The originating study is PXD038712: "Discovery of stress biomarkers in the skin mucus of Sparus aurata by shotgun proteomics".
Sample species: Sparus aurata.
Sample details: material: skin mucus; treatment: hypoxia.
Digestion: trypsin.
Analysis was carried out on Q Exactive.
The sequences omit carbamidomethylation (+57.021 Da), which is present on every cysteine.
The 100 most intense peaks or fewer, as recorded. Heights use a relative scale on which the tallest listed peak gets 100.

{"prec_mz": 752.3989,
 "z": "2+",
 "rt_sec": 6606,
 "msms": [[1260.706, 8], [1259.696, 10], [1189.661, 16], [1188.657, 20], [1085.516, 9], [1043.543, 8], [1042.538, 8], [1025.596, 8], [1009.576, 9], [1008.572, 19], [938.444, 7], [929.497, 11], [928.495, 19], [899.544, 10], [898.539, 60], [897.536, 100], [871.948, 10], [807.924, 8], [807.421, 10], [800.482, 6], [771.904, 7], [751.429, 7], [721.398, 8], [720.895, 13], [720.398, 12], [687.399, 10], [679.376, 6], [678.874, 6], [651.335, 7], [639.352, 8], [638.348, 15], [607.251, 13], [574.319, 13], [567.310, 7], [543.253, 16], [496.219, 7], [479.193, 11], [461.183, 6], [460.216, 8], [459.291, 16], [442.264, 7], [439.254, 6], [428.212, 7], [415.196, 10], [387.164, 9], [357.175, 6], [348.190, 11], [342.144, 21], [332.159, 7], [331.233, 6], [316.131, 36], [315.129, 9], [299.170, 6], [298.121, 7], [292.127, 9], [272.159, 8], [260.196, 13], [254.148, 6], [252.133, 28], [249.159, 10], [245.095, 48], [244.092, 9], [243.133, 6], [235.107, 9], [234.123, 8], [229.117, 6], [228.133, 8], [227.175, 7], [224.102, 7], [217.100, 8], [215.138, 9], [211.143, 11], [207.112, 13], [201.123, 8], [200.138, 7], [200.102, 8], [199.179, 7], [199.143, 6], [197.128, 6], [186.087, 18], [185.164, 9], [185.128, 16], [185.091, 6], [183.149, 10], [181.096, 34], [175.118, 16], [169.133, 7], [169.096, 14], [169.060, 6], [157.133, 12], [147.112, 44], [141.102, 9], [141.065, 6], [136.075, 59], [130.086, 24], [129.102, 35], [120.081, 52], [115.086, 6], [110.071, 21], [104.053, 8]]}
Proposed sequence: M(+15.99)PAYQPLLDQAIK
Confidence in the match: 99%
Modifications: oxidation on M1
Elemental formula: C68H110N16O20S
Calculated monoisotopic mass: 1502.7803 Da
Precursor error: +2.0 ppm
Matched intensity: 61%
Bond coverage: 12 of 12
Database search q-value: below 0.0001
Taxon: Sparus aurata
Measured neutral mass: 1502.783 Da
Residues whose order the peaks leave open: none
Peak labels: 897.536 -> y8 | 898.539 -> y8 iso1 | 136.075 -> immonium Y | 245.095 -> b2 | 147.112 -> y1 | 316.131 -> b3 | 129.102 -> y1-H2O | 181.096 -> b2-CH4SO | 252.133 -> b3-CH4SO | 130.086 -> y1-NH3 | 1188.657 -> y10 | 1008.572 -> y9-NH3 | 543.253 -> b5-CH4SO | 1189.661 -> y10 iso1 | 459.291 -> y4 | 638.348 -> int. PLLDQA | 574.319 -> y5 | 607.251 -> b5 | 720.895 -> parent-CH4SO++ iso1 | 260.196 -> y2 | 720.398 -> parent-CH4SO++ | 479.193 -> b4 | 415.196 -> b4-CH4SO | 687.399 -> y6 | 899.544 -> y8 iso2 | 1259.696 -> y11 | 1009.576 -> y9-NH3 iso1 | 315.129 -> int. DQA | 460.216 -> int. PAYQ | 1025.596 -> y9 | 104.053 -> immonium M | 639.352 -> int. PLLDQA iso1 | 217.100 -> a2 | 721.398 -> parent-CH4SO++ iso2 | 1260.706 -> y11 iso1 | 298.121 -> b3-H2O | 428.212 -> int. LDQA | 442.264 -> y4-NH3 | 332.159 -> int. PAY | 567.310 -> int. PLLDQ | 800.482 -> y7 | 679.376 -> y12++ iso1 | 439.254 -> int. PLLD | 331.233 -> y3 | 678.874 -> y12++ | 461.183 -> b4-H2O | 357.175 -> int. LDQ